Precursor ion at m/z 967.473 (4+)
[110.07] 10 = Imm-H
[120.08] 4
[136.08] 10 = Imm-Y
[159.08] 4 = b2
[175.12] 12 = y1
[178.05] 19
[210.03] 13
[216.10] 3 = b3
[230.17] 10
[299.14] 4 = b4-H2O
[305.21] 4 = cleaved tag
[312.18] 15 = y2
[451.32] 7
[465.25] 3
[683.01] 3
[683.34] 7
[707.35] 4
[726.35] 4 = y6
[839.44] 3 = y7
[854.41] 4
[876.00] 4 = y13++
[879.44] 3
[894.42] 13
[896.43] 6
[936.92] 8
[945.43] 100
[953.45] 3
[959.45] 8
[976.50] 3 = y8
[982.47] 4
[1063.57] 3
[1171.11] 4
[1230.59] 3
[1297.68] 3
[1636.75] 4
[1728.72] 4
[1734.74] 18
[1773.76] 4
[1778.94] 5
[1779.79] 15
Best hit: TGGTYGEDLGADYNLSQVC(cam)DGK(tmtpro)VSVHIIEGDHR
Confidence: 0.90
Close rivals: n/a
PTMs: carbamidomethylation on C19 and a TMTpro tag on K22
Chemical formula: C158[13C]7H257N45[15N]2O58S
Calculated monoisotopic mass: 3865.8502 Da
Cleavages seen: 8 of 32
Species: Mus musculus

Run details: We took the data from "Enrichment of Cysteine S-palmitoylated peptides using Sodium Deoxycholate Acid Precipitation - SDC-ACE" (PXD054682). The study covers Acyrthosiphon pisum and Mus musculus. The enzyme used for digestion was trypsin. Ion dissociation was performed by HCD.